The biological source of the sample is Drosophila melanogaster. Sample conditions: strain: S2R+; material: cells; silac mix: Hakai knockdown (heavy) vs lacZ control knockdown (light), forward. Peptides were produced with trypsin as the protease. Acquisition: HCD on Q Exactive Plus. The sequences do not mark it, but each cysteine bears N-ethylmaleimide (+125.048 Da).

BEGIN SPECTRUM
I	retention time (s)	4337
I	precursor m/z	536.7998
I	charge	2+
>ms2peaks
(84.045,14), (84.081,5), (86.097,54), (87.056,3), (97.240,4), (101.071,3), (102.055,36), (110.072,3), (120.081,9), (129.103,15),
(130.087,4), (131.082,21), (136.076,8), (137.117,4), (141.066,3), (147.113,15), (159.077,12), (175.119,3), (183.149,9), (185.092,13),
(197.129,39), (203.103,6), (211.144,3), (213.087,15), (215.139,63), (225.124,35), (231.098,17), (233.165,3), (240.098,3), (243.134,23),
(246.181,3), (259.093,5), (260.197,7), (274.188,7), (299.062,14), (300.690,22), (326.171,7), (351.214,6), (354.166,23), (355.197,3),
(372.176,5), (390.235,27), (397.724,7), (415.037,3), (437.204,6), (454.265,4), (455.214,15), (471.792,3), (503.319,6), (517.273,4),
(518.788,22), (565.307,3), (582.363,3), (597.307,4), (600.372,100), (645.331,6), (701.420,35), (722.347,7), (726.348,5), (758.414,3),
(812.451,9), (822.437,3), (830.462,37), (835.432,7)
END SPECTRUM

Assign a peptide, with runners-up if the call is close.
ELETPIGSVK (prob. 99%)

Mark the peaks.
600.372: y6 | 215.139: a2 | 86.097: imm(L/I) | 830.462: y8 | 102.055: a1 | 225.124: b2-H2O | 701.420: y7 | 390.235: y4 | 354.166: b3-H2O | 243.134: b2 | 300.690: y6++ | 231.098: internal ET | 455.214: b4-H2O | 147.113: y1 | 213.087: internal ET-H2O | 129.103: y1-H2O | 84.045: imm(E-H2O) | 812.451: y8-H2O | 183.149: internal PI-CO | 351.214: y7++ | 503.319: y5 | 203.103: internal ET-CO | 372.176: b3 | 84.081: imm(K-NH3) | 130.087: y1-NH3 | 454.265: internal PIGSV | 211.144: internal PI | 246.181: y2 | 355.197: internal PIGS | 582.363: y6-H2O

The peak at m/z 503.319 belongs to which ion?
Peak m/z 503.319 -> y5: the last 5 residues (IGSVK), charge 1+.

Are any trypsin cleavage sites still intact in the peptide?
No missed sites.

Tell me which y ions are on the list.
y1, y2, y4, y5, y6, y7 and y8.

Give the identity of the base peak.
m/z 600.372 is due to y6, that is, the last 6 residues (PIGSVK), charge 1+.